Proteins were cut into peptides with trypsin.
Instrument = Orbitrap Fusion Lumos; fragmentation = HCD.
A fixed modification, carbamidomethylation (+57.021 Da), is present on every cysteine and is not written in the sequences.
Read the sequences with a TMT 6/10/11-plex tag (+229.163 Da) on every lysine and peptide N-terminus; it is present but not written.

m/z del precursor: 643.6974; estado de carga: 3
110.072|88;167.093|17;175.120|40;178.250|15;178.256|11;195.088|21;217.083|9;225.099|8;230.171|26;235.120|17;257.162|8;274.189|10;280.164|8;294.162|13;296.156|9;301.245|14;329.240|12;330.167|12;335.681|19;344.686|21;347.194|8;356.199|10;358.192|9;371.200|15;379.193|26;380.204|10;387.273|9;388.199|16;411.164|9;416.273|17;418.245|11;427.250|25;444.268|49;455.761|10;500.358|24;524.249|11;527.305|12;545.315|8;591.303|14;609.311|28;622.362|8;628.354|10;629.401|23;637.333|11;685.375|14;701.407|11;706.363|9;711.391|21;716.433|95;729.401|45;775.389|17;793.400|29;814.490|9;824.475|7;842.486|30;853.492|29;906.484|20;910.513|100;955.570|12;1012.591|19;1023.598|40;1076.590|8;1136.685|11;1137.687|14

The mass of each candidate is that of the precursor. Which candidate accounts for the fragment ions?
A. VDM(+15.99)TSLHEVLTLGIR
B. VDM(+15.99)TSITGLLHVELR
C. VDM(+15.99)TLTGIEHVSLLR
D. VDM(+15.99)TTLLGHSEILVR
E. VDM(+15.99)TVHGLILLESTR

The answer is D. Series b and y, matched ions: 4 for A, 4 for B, 9 for C, 18 for D and 4 for E.

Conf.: almost certain
Fragment annotation: 110.07: immonium H, 167.09: int(GH-CO), 175.12: y1, 195.09: int(GH), 217.08: int(SE), 225.10: int(HS), 230.17: intact tag, 257.16: y2-NH3, 274.19: y2, 301.25: a1, 329.24: b1, 330.17: int(SEI), 387.27: y3, 411.16: int(GHSE), 416.27: a2, 418.25: y7-H2O(2+), 427.25: y7(2+), 444.27: b2, 455.76: y8(2+), 500.36: y4, 527.31: b3-CH4SO, 591.30: b3, 622.36: precursor-CH4SO(3+), 628.35: b4-CH4SO, 629.40: y5, 706.36: b11-H2O(2+), 716.43: y6, 729.40: b5-CH4SO, 775.39: b5-H2O, 793.40: b5, 842.49: b6-CH4SO, 853.49: y7, 906.48: b6, 910.51: y8, 955.57: b7-CH4SO, 1012.59: b8-CH4SO, 1023.60: y9, 1076.59: b8, 1136.69: y10, 1137.69: y10 M+1